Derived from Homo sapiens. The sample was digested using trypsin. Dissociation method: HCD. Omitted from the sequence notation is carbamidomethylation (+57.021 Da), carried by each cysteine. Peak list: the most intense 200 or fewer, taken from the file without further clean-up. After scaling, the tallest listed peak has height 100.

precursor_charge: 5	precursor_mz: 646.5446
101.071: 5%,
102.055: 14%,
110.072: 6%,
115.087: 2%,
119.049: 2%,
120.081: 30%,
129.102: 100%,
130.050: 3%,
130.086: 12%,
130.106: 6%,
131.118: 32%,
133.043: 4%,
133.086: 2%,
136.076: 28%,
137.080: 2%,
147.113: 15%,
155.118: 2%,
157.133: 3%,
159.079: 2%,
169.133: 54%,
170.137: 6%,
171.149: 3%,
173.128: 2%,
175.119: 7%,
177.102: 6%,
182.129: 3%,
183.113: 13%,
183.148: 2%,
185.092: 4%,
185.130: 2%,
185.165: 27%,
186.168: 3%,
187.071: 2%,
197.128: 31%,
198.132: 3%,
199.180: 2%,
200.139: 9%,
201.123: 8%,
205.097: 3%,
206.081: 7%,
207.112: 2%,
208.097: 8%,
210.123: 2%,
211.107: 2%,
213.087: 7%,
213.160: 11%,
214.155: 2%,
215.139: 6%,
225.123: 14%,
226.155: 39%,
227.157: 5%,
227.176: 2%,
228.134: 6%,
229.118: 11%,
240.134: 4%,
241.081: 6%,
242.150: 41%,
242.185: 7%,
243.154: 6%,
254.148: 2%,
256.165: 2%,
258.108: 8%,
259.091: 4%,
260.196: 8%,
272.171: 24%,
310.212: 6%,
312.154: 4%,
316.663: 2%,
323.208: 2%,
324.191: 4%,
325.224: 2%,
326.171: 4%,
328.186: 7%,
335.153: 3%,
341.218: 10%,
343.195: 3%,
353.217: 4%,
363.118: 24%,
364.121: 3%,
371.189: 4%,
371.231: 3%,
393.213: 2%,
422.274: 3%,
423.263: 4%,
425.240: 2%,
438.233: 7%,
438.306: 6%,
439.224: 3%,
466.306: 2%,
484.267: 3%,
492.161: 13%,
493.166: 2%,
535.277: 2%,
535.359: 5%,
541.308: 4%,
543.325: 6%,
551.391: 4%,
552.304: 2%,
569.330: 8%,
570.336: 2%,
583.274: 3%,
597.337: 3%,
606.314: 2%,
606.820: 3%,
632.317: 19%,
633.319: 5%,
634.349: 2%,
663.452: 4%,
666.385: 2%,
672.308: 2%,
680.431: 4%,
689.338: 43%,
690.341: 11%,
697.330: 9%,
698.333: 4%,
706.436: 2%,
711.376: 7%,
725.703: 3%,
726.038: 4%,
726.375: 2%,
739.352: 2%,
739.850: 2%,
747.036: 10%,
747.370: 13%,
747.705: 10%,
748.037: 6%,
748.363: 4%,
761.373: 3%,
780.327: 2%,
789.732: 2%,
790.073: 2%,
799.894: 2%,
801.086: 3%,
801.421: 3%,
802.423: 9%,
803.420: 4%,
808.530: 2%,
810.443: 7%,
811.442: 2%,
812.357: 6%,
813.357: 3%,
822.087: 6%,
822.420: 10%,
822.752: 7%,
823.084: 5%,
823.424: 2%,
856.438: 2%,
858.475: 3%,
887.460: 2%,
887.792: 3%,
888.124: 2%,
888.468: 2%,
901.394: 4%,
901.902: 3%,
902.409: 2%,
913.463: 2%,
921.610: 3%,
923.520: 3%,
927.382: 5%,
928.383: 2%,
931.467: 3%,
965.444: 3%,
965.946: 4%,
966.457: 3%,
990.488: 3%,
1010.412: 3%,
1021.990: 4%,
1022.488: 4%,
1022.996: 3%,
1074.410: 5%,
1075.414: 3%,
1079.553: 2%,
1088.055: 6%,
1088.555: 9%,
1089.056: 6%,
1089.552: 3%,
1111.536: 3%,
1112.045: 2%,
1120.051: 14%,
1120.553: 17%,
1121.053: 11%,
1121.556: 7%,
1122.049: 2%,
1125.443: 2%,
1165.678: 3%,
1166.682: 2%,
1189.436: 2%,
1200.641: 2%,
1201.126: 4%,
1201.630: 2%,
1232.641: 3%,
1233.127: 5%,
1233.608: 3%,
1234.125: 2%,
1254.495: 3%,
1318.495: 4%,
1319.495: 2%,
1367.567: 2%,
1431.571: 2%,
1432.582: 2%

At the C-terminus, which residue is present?
Lysine [K].

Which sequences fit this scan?
LQVLDPVPKPVIKIEKIEDM(+15.99)DDNCYLK
Reliability: 0.99

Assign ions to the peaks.
101.07 Imm-Q
102.06 Imm-E
129.10 y1-H2O
130.09 y1-NH3
130.11 y1-H2O M+1
133.04 Imm-C(cam)
136.08 Imm-Y
137.08 Imm-Y M+1
147.11 y1
214.16 a2
225.12 b2-NH3
242.15 b2
242.19 y2-H2O
243.15 b2 M+1
260.20 y2
310.21 internal-PVI
312.15 internal-DPV
323.21 b3-H2O
324.19 b3-NH3
325.22 internal-VPK
326.17 internal-LDP
328.19 internal-VLD
341.22 b3
353.22 internal-KIE-H2O
371.23 internal-KIE
422.27 internal-PVPK
423.26 y3
425.24 internal-VLDP
438.31 internal-KPVI
535.36 internal-PKPVI
551.39 internal-PVIKI
552.30 b5-NH3
569.33 b5
570.34 b5 M+1
663.45 internal-PKPVIK
666.39 b6
680.43 internal-PVIKIE
697.33 y5
698.33 y5 M+1
747.04 y18^3+
747.37 y18^3+ M+1
747.71 y18^3+ M+2
748.04 y18^3+ M+3
780.33 y12^2+
789.73 y19^3+
812.36 y6
813.36 y6 M+1
822.09 y20^3+
822.42 y20^3+ M+1
822.75 y20^3+ M+2
823.08 y20^3+ M+3
887.46 y22^3+
887.79 y22^3+ M+1
888.12 y22^3+ M+2
901.39 y14^2+
901.90 y14^2+ M+1
902.41 y14^2+ M+2
927.38 y7
928.38 y7 M+1
965.44 y15^2+
965.95 y15^2+ M+1
990.49 b25^3+
1021.99 y16^2+
1022.49 y16^2+ M+1
1023.00 y16^2+ M+2
1074.41 y8
1075.41 y8 M+1
1088.06 y18-CH4SO^2+
1088.56 y18-CH4SO^2+ M+1
1089.06 y18-CH4SO^2+ M+2
1089.55 y18-CH4SO^2+ M+3
1111.54 y18-NH3^2+
1112.05 y18-NH3^2+ M+1
1120.05 y18^2+
1120.55 y18^2+ M+1
1121.05 y18^2+ M+2
1121.56 y18^2+ M+3
1125.44 y9-CH4SO
1189.44 y9
1200.64 b21-NH3^2+
1232.64 y20^2+
1254.50 y10-CH4SO
1318.50 y10
1319.50 y10 M+1
1367.57 y11-CH4SO
1431.57 y11
1432.58 y11 M+1

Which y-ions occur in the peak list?
y1, y2, y3, y5, y6, y7, y8, y9, y10, y11, y12, y14, y15, y16, y18, y19, y20 and y22.

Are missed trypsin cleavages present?
The missed-cleavage count is 2, with no cut after K13 and K16.

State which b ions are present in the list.
b2, b3, b5, b6 and b25.

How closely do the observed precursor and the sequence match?
Theoretical m/z = 646.5437, thus error = +1.4 ppm.